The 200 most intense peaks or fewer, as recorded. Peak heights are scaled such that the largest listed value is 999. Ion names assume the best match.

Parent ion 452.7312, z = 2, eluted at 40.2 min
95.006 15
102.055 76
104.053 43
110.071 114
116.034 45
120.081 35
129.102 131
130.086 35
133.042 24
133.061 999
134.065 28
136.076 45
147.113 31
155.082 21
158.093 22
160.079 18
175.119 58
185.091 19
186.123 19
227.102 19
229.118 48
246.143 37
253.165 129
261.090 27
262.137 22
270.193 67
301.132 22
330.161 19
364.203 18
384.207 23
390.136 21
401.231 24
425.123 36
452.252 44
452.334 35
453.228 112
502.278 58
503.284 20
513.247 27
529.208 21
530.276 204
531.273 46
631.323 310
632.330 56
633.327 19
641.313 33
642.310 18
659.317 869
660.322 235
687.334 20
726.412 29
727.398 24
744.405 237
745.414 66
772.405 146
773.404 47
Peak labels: imm E = 102.055 | imm M = 104.053 | y1-NH3 = 116.034 | y1 = 133.061 | y1 M+1 = 134.065 | y2-NH3 = 229.118 | y2 = 246.143 | b2-NH3 = 253.165 | int ME = 261.090 | b2 = 270.193 | b5++ = 330.161 | b3-NH3 = 384.207 | b3 = 401.231 | a4 = 502.278 | a4 M+1 = 503.284 | b4-NH3 = 513.247 | b4 = 530.276 | a5 = 631.323 | a5 M+1 = 632.330 | b5-H2O = 641.313 | b5 = 659.317 | b5 M+1 = 660.322 | a6 = 744.405 | a6 M+1 = 745.414 | b6 = 772.405 | b6 M+1 = 773.404
Proposed peptide: LRMEELN 95%
Modified residues: none; Molecular formula: C37H65N11O13S; Precursor mass error: -0.6 ppm; Bond coverage: 5 of 6; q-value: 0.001; Protein match: Homoserine dehydrogenase (thrA, Q1LLY1); Location: 430-436; Neutral mass: 903.448 Da; Order not fixed by the main ion series: L1-R2

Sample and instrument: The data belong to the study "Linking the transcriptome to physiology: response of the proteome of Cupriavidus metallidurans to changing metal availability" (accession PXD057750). The biological source of the sample is Cupriavidus metallidurans CH34. Experimental condition: medium: Tris-buffered mineral salt medium with sodium gluconate. Digestion enzyme: trypsin. MS2 spectra: HCD, acquired on Orbitrap Exploris 480.